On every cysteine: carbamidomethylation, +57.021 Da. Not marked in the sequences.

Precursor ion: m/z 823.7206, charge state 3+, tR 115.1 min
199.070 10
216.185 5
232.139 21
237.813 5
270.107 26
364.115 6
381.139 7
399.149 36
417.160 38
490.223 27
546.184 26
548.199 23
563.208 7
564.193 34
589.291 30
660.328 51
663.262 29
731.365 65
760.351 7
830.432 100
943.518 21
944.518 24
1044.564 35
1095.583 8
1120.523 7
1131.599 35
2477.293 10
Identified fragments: 232.14: y2; 270.11: b3-H2O; 364.12: internal SEM[+15.9949]; 399.15: b4-H2O; 417.16: b4; 490.22: y4; 546.18: b5-H2O; 564.19: b5; 589.29: y5; 660.33: y6; 663.26: b6; 731.37: y7; 830.43: y8; 943.52: y9; 944.52: y9 isotope; 1044.56: y10; 1131.60: y11
Rank 1: [+27.9949]-TASEM[+15.9949]VLADDNFSTIVAAVEEGR 85%
PTMs: formylation on the N-terminus and oxidation on M5
Theoretical neutral mass: 2468.1377 Da
Bond coverage: 12 of 22
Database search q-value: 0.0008
Residues the ladder does not order: T1-E4, L7-F12, G22-R23

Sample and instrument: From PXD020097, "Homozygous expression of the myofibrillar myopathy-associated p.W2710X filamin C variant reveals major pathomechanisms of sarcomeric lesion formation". In terms of species, the sample is from Mus musculus. The sample: material: soleus muscle fiber sarcoplasm, laser-microdissected; extract: tryptic digest. Protease used: trypsin. Data acquired on Q Exactive.